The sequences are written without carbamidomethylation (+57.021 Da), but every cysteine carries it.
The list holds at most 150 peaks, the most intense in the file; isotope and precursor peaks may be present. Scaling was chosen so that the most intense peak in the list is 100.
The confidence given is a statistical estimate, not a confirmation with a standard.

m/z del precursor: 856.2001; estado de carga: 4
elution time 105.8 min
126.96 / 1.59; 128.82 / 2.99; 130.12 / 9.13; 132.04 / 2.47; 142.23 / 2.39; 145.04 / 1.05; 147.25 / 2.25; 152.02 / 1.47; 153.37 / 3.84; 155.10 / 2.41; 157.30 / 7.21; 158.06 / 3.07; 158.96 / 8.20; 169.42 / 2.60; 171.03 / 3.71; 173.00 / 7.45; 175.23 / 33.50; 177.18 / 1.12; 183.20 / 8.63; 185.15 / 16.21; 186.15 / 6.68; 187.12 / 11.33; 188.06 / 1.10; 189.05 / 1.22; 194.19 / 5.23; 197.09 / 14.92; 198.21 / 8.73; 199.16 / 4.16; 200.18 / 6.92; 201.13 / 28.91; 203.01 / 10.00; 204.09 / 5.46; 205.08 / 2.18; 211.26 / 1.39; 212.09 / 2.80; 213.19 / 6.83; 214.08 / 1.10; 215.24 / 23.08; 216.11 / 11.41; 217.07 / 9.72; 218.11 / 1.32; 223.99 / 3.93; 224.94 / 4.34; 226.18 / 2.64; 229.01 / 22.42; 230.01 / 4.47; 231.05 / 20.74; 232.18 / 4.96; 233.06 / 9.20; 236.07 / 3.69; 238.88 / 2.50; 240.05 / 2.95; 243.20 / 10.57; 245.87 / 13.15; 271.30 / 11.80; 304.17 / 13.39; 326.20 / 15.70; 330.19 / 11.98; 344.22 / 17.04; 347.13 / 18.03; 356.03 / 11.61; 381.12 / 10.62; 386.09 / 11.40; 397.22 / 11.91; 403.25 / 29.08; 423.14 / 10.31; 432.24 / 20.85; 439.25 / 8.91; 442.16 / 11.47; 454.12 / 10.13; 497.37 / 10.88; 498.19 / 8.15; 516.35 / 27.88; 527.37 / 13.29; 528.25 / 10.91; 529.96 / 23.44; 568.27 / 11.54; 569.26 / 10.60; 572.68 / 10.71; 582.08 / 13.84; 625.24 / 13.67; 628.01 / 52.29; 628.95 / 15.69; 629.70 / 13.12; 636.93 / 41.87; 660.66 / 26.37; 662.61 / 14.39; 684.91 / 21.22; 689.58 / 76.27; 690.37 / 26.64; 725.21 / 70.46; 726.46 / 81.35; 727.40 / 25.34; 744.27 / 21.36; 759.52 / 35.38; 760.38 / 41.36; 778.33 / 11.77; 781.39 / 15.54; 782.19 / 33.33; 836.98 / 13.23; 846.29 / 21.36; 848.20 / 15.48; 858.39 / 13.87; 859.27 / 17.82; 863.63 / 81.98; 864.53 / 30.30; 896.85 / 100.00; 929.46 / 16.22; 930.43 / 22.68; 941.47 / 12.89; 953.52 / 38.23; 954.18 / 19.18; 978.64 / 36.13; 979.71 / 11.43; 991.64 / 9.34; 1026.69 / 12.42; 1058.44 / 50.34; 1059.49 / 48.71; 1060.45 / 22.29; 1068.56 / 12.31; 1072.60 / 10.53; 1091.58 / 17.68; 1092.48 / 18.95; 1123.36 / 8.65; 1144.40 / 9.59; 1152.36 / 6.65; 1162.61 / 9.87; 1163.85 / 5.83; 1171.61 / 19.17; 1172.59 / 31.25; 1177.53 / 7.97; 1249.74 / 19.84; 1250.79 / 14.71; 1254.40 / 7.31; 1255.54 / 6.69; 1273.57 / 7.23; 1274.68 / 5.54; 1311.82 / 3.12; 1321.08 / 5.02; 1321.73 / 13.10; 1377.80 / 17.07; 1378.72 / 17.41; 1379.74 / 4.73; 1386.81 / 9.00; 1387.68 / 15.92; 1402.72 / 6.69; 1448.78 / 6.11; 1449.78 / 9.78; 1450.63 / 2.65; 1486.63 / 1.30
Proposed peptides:
1. VEAARPYAAEITNMLTELAGASALDHPLLVER | 99%
Modifications: none; Elemental formula: C150H245N41O48S; Calculated mass: 3420.7711 Da; Cleavages seen: 23 of 31; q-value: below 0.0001; Source protein: ATP synthase gamma chain (atpG, A0R201); Protein positions: 40-71; Organism: Mycolicibacterium smegmatis; Residues the ladder does not order: V1-E2, A3-R5, P6-A8, E17-L18, G20-A21, P27-L28
Fragment assignments:
y17²⁺: 896.85
y7: 863.63
y6: 726.46
y13²⁺: 689.58
y14²⁺: 725.21
b10: 1058.44
b12²⁺: 636.93
y18²⁺: 953.52
y8: 978.64
b14²⁺: 759.52
y1: 175.23
y7 iso1: 864.53
y3: 403.25
a2: 201.13
y4: 516.35
y6 iso1: 727.40
b10²⁺: 529.96
b2: 229.01
y16²⁺: 846.29
y11: 1249.74
b11: 1171.61
y9: 1091.58
y13 iso1: 1378.72
y13: 1377.80
b9: 929.46
y11 iso1: 1250.79
b8: 858.39
y10²⁺: 582.08
y2: 304.17
b5: 527.37
y8 iso1: 979.71
y10: 1162.61
b13: 1386.81
y14: 1448.78

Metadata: The sample was prepared from Mycolicibacterium smegmatis. Cleavage enzyme: trypsin. Tandem mass spectra were obtained on Orbitrap Fusion. Fragment masses are of low resolution, good to about 0.5 m/z.